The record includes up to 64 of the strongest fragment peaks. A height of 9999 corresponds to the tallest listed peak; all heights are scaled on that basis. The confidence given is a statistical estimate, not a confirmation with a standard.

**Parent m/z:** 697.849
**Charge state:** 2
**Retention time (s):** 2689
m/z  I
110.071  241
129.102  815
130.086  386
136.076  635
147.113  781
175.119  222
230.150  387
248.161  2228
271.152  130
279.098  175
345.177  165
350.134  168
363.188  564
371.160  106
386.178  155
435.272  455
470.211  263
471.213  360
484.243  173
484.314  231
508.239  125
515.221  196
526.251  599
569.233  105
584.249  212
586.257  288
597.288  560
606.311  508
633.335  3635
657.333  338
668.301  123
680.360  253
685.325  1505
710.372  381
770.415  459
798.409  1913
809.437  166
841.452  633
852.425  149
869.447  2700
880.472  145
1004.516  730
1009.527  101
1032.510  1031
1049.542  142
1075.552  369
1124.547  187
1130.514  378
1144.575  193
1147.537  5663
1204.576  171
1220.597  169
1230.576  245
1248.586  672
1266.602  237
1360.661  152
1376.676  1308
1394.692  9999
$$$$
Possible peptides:
1) NRDEAVLAYDTK (confident, 99%)
Mods: none
Backbone bonds with an ion: 10 of 11
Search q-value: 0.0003
Precursor neutral mass: 1393.683 Da
Stretches of unproven order: N1-R2
Annotated peaks: [(147.11, "y1"), (248.16, "y2"), (363.19, "y3"), (526.25, "y4"), (597.29, "y5"), (710.37, "y6"), (809.44, "y7"), (880.47, "y8"), (1009.53, "y9"), (1124.55, "y10"), (271.15, "b2"), (386.18, "b3"), (515.22, "b4"), (586.26, "b5"), (685.33, "b6"), (798.41, "b7"), (869.45, "b8"), (1032.51, "b9"), (1147.54, "b10"), (1248.59, "b11"), (129.10, "y1-18"), (130.09, "y1-17"), (230.15, "y2-18"), (345.18, "y3-18"), (508.24, "y4-18"), (569.23, "b5-17"), (668.30, "b6-17"), (852.43, "b8-17"), (1130.51, "b10-17"), (1230.58, "b11-18"), (657.33, "a6"), (770.42, "a7"), (841.45, "a8"), (1004.52, "a9"), (1220.60, "a11"), (1394.69, "precursor"), (279.10, "internal YD"), (350.13, "internal AYD"), (136.08, "immonium Y")]

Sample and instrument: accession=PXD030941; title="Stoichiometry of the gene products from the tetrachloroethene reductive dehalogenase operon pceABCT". Proteolytic enzyme: trypsin. The instrument was Orbitrap Exploris 480.